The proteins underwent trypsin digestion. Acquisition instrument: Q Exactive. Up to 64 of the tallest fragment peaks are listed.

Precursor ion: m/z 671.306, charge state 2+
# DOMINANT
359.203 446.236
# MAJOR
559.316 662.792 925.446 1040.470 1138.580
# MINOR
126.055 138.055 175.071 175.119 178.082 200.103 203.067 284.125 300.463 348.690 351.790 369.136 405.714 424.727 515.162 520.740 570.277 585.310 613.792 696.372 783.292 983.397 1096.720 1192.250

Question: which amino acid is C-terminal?
That is arginine (R).

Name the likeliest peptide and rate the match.
DSVDDNHLSPSR
Reliability: very strong

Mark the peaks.
175.07,a2
175.12,y1
203.07,b2
284.13,b3-H2O
348.69,y6(2+)
359.20,y3
405.71,y7(2+)
446.24,y4
520.74,y9(2+)
559.32,y5
570.28,y10(2+)
613.79,y11(2+)
662.79,precursor-NH3(2+)
696.37,y6
783.29,b7
925.45,y8
983.40,b9
1040.47,y9

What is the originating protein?
Potassium voltage-gated channel subfamily B member 2 (Kcnb2, A6H8H5), residues 480 to 491.

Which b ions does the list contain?
b2, b7 and b9.